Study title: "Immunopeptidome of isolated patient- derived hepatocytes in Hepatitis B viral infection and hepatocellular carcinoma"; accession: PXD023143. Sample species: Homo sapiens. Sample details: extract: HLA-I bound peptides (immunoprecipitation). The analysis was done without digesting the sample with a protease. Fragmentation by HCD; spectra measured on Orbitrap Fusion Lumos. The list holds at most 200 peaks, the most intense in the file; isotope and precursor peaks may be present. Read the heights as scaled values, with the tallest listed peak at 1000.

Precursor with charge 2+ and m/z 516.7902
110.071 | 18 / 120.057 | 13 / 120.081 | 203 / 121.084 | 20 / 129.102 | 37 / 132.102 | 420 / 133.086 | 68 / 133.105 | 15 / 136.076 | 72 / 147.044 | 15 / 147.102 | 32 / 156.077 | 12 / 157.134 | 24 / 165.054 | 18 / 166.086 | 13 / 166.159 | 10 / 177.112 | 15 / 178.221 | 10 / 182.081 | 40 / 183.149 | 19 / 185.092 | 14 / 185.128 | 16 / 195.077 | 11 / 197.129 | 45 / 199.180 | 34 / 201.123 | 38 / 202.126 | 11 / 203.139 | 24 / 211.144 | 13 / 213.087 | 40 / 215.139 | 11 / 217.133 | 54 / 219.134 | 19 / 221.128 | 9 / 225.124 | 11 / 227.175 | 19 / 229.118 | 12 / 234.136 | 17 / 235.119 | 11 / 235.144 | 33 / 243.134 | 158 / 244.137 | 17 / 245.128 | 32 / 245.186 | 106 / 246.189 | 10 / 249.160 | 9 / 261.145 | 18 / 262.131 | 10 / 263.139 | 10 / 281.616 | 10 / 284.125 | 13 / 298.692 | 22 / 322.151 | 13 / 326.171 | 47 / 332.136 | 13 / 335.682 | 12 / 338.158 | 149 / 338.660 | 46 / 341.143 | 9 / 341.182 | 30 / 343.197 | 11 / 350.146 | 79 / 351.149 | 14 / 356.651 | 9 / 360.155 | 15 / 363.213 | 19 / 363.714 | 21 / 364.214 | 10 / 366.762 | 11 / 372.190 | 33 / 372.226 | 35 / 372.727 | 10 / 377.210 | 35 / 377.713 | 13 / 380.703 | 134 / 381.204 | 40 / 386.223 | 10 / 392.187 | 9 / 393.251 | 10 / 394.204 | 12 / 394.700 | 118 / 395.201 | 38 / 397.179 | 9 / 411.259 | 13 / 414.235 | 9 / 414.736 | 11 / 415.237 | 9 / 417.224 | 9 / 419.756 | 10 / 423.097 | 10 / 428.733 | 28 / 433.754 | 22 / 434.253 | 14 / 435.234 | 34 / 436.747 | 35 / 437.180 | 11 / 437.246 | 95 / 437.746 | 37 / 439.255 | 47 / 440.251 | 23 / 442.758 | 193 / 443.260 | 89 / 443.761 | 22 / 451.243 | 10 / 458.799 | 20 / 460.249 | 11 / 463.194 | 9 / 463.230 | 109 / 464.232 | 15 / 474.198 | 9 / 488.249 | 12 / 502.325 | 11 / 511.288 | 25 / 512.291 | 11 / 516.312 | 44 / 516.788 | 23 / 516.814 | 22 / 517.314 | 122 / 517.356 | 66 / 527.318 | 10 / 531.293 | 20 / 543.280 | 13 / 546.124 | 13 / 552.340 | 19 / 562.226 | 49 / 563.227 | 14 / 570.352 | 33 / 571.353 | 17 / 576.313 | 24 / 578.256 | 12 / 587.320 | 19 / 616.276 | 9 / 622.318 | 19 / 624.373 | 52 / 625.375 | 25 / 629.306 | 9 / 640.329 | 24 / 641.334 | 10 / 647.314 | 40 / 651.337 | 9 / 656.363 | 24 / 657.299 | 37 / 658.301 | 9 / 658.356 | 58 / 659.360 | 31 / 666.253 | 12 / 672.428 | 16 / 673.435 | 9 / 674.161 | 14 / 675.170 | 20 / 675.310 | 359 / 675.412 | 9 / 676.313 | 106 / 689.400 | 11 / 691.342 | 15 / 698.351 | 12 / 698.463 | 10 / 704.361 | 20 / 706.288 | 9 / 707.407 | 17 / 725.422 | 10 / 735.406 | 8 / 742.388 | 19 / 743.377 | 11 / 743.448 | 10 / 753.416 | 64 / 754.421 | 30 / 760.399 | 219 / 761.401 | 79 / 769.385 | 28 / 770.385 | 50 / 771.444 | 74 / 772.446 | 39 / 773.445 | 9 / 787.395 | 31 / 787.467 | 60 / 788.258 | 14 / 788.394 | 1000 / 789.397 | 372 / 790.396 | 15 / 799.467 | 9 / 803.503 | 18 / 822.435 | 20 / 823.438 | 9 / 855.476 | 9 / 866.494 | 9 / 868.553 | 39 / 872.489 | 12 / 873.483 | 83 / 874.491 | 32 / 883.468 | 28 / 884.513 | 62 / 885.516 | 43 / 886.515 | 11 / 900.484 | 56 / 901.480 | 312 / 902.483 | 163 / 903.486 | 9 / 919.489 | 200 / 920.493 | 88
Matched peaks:
132.102,y1 +L
245.186,y2 +L
570.352,y5 +PDL
707.407,y6 +H
822.435,y7 +D
919.489,y8 +P
460.249,y8^2
211.144,b2 +IP
326.171,b3 +D
463.230,b4 +H
675.310,b6 +PD
338.158,b6^2
788.394,b7 +L
394.700,b7^2
901.480,b8 +L
451.243,b8^2
227.175,y2-H2O
552.340,y5-H2O
689.400,y6-H2O
657.299,b6-H2O
770.385,b7-H2O
883.468,b8-H2O
183.149,a2
435.234,a4
647.314,a6
760.399,a7
873.483,a8
516.788,p^2
185.092,PD-CO internal
201.123,DL-CO internal
213.087,PD internal
229.118,DL internal
235.119,HP internal
350.146,PDH internal
439.255,PDLL internal
562.226,PDHPD internal
110.071,Imm-H
133.105,y1 13C
202.126,DL-CO internal 13C
246.189,y2 13C
338.660,b6^2 13C
351.149,PDH internal 13C
395.201,b7^2 13C
464.232,b4 13C
563.227,PDHPD internal 13C
571.353,y5 13C
658.301,b6-H2O 13C
676.313,b6 13C
761.401,a7 13C
789.397,b7 13C
790.396,b7 13C2
823.438,y7 13C
874.491,a8 13C
902.483,b8 13C
903.486,b8 13C2
920.493,y8 13C
Top candidate: IPDHPDLLL
Reliability: 99%
PTMs: none
Chemical formula: C48H77N11O14
Calculated mass: 1031.5651 Da
Bonds covered: 7 of 8
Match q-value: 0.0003
Protein's organism: Homo sapiens
Order taken from the database: P5-D6